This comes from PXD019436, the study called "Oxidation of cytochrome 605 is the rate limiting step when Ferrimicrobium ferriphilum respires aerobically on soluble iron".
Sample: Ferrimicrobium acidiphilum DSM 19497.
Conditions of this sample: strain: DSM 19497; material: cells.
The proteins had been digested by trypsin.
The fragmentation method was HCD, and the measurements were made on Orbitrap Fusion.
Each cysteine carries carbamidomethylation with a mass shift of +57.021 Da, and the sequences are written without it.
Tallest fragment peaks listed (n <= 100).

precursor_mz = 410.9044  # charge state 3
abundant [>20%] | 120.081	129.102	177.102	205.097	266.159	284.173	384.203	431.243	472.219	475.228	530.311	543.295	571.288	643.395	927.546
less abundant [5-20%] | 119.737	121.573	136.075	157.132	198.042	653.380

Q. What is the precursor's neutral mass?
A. Result 1229.691 Da; calc: (m/z − 1.00728) × 3.

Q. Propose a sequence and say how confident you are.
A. VGFGNIIVFHK
Posterior probability: 0.99

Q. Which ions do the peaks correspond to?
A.
530.311: y4
643.395: y5
120.081: Imm-F
177.102: int GF-CO
284.173: y2
431.243: y3
927.546: y8
384.203: int VFH
205.097: int GF
475.228: b5
571.288: b6-NH3
129.102: a2

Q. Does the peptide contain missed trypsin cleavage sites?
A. None present.

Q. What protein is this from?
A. Signal peptidase I (sipT, A0A0D8FXK4), residues 76 to 86.